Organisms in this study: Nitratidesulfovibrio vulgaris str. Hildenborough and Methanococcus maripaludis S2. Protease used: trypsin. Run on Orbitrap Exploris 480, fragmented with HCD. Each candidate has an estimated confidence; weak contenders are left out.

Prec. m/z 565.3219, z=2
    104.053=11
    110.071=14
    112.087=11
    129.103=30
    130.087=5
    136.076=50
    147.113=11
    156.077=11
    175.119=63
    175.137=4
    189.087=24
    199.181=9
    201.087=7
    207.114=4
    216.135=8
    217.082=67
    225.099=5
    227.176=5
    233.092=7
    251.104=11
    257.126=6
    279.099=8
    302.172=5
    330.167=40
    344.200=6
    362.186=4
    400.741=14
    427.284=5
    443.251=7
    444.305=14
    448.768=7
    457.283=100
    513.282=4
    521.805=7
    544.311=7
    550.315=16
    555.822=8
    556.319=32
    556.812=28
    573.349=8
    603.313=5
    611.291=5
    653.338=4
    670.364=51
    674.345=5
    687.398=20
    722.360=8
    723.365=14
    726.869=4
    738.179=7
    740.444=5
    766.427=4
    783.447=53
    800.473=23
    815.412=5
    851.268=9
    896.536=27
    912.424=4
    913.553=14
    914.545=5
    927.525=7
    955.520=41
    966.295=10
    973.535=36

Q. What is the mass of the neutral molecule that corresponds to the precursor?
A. 1128.629 Da. Working: subtract the proton mass 1.00728 from the m/z, then multiply by 2.

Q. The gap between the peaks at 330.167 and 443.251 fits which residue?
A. The gap is 113.084, which matches leucine or isoleucine (L/I), residue mass 113.084.

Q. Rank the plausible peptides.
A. SEILNELRR (0.99)

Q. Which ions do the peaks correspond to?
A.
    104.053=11 unknown
    110.071=14 unknown
    112.087=11 Imm-R-NH3
    129.103=30 unknown
    130.087=5 unknown
    136.076=50 unknown
    147.113=11 unknown
    156.077=11 unknown
    175.119=63 y1
    175.137=4 unknown
    189.087=24 a2
    199.181=9 internal IL-CO
    201.087=7 unknown
    207.114=4 unknown
    216.135=8 unknown
    217.082=67 b2
    225.099=5 unknown
    227.176=5 internal IL
    233.092=7 unknown
    251.104=11 unknown
    257.126=6 unknown
    279.099=8 unknown
    302.172=5 a3
    330.167=40 b3
    344.200=6 y5++
    362.186=4 unknown
    400.741=14 y6++
    427.284=5 unknown
    443.251=7 b4
    444.305=14 y3
    448.768=7 y7-NH3++
    457.283=100 y7++
    513.282=4 internal NELR
    521.805=7 y8++
    544.311=7 unknown
    550.315=16 unknown
    555.822=8 unknown
    556.319=32 parent-H2O++
    556.812=28 parent-NH3++
    573.349=8 y4
    603.313=5 unknown
    611.291=5 unknown
    653.338=4 unknown
    670.364=51 y5-NH3
    674.345=5 unknown
    687.398=20 y5
    722.360=8 unknown
    723.365=14 unknown
    726.869=4 unknown
    738.179=7 unknown
    740.444=5 unknown
    766.427=4 unknown
    783.447=53 y6-NH3
    800.473=23 y6
    815.412=5 unknown
    851.268=9 unknown
    896.536=27 y7-NH3
    912.424=4 unknown
    913.553=14 y7
    914.545=5 unknown
    927.525=7 a8
    955.520=41 b8
    966.295=10 unknown
    973.535=36 unknown

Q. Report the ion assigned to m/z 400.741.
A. Identity of m/z 400.741: y6++ - the last 6 residues (LNELRR), charge 2+.